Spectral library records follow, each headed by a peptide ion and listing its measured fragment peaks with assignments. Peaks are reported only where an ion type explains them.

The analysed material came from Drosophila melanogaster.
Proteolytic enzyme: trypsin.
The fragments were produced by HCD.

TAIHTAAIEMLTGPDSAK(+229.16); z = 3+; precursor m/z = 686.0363
110.072;635 = immonium H
145.097;62 = a2
155.082;169 = b2-H2O
185.092;215 = internal PD-CO
197.129;87 = internal LT-H2O
213.087;332 = internal PD
215.140;114 = internal LT
230.170;586 = tag ion
239.114;177 = internal HT
270.109;121 = internal GPD
300.120;101 = internal PDS
352.199;53 = internal IHT
364.712;60 = y5-H2O(2+)
373.717;176 = y5(2+)
376.277;625 = y1
381.189;85 = internal HTAA
423.236;259 = b4
447.314;527 = y2
496.288;49 = a5
506.274;110 = b5-H2O
516.337;97 = y3-H2O
524.284;250 = b5
534.346;999 = y3
577.311;160 = b6-H2O
595.320;320 = b6
631.364;86 = y4-H2O
638.361;54 = a7
648.349;125 = b7-H2O
649.375;544 = y4
666.359;601 = b7
746.427;455 = y5
761.432;111 = b8-H2O
779.443;278 = b8
803.449;460 = y6
890.473;69 = b9-H2O
904.500;216 = y7
908.485;590 = b9
1021.518;57 = b10-H2O
1039.531;142 = b10
Probability correct: 0.99

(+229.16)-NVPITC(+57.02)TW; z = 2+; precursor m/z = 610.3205
133.043;88 = immonium C(cam)
159.092;136 = immonium W
183.149;67 = internal PI-CO
205.097;166 = y1
211.144;42 = internal PI
230.170;262 = tag ion
234.091;49 = internal TC(+57.02)-CO
262.086;44 = internal TC(+57.02)
294.181;27 = internal PIT-H2O
306.145;72 = y2
312.192;18 = internal PIT
316.218;123 = a1
344.213;696 = b1
415.286;428 = a2
443.281;999 = b2
540.335;110 = b3
625.424;91 = a4
653.419;129 = b4
736.456;32 = b5-H2O
754.466;26 = b5
Probability correct: 0.99

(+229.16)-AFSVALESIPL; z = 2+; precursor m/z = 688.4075
120.081;590 = immonium F
229.155;961 = y2
230.170;976 = tag ion
273.212;218 = a1
301.207;498 = b1
420.280;102 = a2
448.276;326 = b2
507.312;103 = a3
517.298;136 = b3-H2O
535.308;767 = b3
558.308;915 = y5
606.381;247 = a4
616.366;207 = b4-H2O
634.376;865 = b4
671.392;391 = y6
705.413;999 = b5
818.498;252 = b6
947.542;143 = b7
1016.561;96 = b8-H2O
Probability correct: 0.99

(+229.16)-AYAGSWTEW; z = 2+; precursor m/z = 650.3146
136.076;289 = immonium Y
159.092;999 = immonium W
187.087;61 = y1-H2O
205.098;274 = y1
230.170;397 = tag ion
273.213;152 = a1
301.208;319 = b1
316.130;229 = y2-H2O
436.278;94 = a2
464.272;339 = b2
535.309;292 = b3
592.331;491 = b4
661.354;191 = b5-H2O
679.364;598 = b5
837.450;195 = a6
865.443;120 = b6
948.481;124 = b7-H2O
Probability correct: 0.99

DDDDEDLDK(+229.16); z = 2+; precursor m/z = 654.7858
102.055;57 = immonium E
203.066;881 = a2
213.051;132 = b2-H2O
217.082;175 = internal DE-CO
227.066;61 = internal DE-H2O
230.170;881 = tag ion
231.061;999 = b2
245.077;190 = internal DE
328.077;127 = b3-H2O
342.093;118 = internal DDE-H2O
346.088;196 = b3
360.104;70 = internal DDE
376.275;972 = y1
443.104;52 = b4-H2O
461.114;59 = b4
473.293;57 = y2-H2O
491.303;664 = y2
604.387;298 = y3
719.414;193 = y4
830.442;68 = y5-H2O
848.456;61 = y5
Probability correct: 0.99

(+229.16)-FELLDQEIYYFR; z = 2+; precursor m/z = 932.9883
120.081;482 = immonium F
136.076;723 = immonium Y
175.119;463 = y1
230.170;999 = tag ion
305.161;271 = y2-NH3
349.244;190 = a1
373.136;209 = internal DQE
377.239;312 = b1
478.287;281 = a2
506.282;490 = b2
619.365;444 = b3
631.286;164 = y4-NH3
761.399;162 = y5
847.473;253 = b5
1018.500;252 = y7
Probability correct: 0.99